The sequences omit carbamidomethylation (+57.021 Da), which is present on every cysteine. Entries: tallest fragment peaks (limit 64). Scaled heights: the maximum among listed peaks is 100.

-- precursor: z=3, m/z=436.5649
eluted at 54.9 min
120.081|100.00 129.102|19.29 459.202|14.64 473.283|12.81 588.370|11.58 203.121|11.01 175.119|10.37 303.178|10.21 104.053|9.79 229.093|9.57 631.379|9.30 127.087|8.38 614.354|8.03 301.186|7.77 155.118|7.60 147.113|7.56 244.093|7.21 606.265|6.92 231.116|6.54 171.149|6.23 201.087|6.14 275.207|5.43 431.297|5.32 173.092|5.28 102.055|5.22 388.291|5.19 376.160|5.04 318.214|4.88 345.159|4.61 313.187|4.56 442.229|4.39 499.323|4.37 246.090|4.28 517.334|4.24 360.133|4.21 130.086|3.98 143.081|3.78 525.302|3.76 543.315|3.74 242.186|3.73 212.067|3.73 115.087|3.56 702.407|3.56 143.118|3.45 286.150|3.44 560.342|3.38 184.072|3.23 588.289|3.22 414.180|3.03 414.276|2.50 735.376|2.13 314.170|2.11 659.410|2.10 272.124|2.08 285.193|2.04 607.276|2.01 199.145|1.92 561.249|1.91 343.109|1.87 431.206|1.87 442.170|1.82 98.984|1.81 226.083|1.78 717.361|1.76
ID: VMNNFAAELK(carb)K
Posterior probability: 90%
Alternative assignments: none close
Molecular formula: C57H94N16O17S; Theoretical neutral mass: 1306.6704 Da; Matched intensity: 64%; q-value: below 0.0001; Source protein: NTR domain-containing protein (DPMN_186243, A0A9D4I807); Organism: Dreissena polymorpha; Observed mass: 1306.673 Da; Residues the ladder does not order: V1-M2
Fragment assignments:
120.081|100.00(immonium F) 129.102|19.29(y1-H2O) 459.202|14.64(b4) 473.283|12.81(none) 588.370|11.58(none) 203.121|11.01(a2) 175.119|10.37(none) 303.178|10.21(none) 104.053|9.79(immonium M) 229.093|9.57(internal NN) 631.379|9.30(y5) 127.087|8.38(none) 614.354|8.03(y5-NH3) 301.186|7.77(y2-NH3) 155.118|7.60(none) 147.113|7.56(y1) 244.093|7.21(none) 606.265|6.92(b5) 231.116|6.54(b2) 171.149|6.23(none) 201.087|6.14(internal AE) 275.207|5.43(none) 431.297|5.32(y3) 173.092|5.28(internal AE-CO) 102.055|5.22(immonium E) 388.291|5.19(none) 376.160|5.04(internal NNF) 318.214|4.88(y2) 345.159|4.61(b3) 313.187|4.56(none) 442.229|4.39(none) 499.323|4.37(none) 246.090|4.28(internal MN) 517.334|4.24(none) 360.133|4.21(internal MNN) 130.086|3.98(y1-NH3) 143.081|3.78(internal AA) 525.302|3.76(none) 543.315|3.74(y4-NH3) 242.186|3.73(none) 212.067|3.73(none) 115.087|3.56(internal AA-CO) 702.407|3.56(none) 143.118|3.45(none) 286.150|3.44(none) 560.342|3.38(y4) 184.072|3.23(none) 588.289|3.22(none) 414.180|3.03(none) 414.276|2.50(none) 735.376|2.13(none) 314.170|2.11(internal AEL) 659.410|2.10(none) 272.124|2.08(internal AAE) 285.193|2.04(internal LK(carb)) 607.276|2.01(none) 199.145|1.92(none) 561.249|1.91(none) 343.109|1.87(none) 431.206|1.87(a4) 442.170|1.82(none) 98.984|1.81(none) 226.083|1.78(none) 717.361|1.76(none)

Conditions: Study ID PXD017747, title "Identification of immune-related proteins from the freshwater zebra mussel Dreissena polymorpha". The specimen is from Dreissena polymorpha. Digestion of the proteins employed trypsin. Instrument: Q Exactive HF.